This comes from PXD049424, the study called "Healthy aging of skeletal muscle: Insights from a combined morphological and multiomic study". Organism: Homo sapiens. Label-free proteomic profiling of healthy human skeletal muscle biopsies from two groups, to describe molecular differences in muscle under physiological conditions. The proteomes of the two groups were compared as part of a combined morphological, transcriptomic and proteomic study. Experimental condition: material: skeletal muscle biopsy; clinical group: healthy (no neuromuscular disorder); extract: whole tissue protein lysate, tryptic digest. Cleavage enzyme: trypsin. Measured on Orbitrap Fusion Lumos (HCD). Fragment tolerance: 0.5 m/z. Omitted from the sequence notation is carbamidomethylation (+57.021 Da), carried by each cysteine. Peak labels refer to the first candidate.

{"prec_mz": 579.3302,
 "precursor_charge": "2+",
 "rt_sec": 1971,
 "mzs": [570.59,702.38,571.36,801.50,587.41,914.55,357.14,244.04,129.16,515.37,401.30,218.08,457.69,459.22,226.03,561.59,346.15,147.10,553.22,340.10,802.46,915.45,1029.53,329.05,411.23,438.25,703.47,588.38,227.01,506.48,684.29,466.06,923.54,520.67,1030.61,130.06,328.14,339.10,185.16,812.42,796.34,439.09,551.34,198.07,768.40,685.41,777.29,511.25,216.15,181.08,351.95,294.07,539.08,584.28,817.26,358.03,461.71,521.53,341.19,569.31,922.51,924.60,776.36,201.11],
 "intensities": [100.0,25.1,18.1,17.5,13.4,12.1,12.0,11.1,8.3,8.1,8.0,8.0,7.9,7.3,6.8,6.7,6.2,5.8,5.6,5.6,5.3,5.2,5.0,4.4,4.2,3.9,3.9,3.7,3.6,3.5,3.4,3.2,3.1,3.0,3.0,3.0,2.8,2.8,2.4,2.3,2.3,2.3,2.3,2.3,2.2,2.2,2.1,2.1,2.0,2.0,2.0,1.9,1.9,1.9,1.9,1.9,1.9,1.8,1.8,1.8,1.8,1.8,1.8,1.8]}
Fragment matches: 147.10 is y(1); 218.08 is y(2); 346.15 is y(3); 459.22 is y(4); 587.41 is y(5); 702.38 is y(6); 801.50 is y(7); 401.30 is y(7)++; 914.55 is y(8); 1029.53 is y(9); 515.37 is y(9)++; 244.04 is b(2); 357.14 is b(3); 812.42 is b(7); 129.16 is y(1)-H2O; 328.14 is y(3)-H2O; 684.29 is y(6)-H2O; 226.03 is b(2)-H2O; 339.10 is b(3)-H2O; 340.10 is b(3)-NH3; 438.25 is b(4)-H2O; 553.22 is b(5)-H2O; 922.51 is b(8)-H2O; 923.54 is b(8)-NH3; 216.15 is a(2); 570.59 is parent-H2O++; 358.03 is b(3) 13C; 588.38 is y(5) 13C; 703.47 is y(6) 13C; 802.46 is y(7) 13C; 915.45 is y(8) 13C; 924.60 is b(8)-NH3 13C; 1030.61 is y(9) 13C
Ranking: {"QDLVDKLQAK": 0.99}
PTMs: none
Formula: C50H88N14O17
Mass error: +0.6 ppm
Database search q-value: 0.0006
Measured neutral mass: 1156.646 Da
Order not fixed by the main ion series: none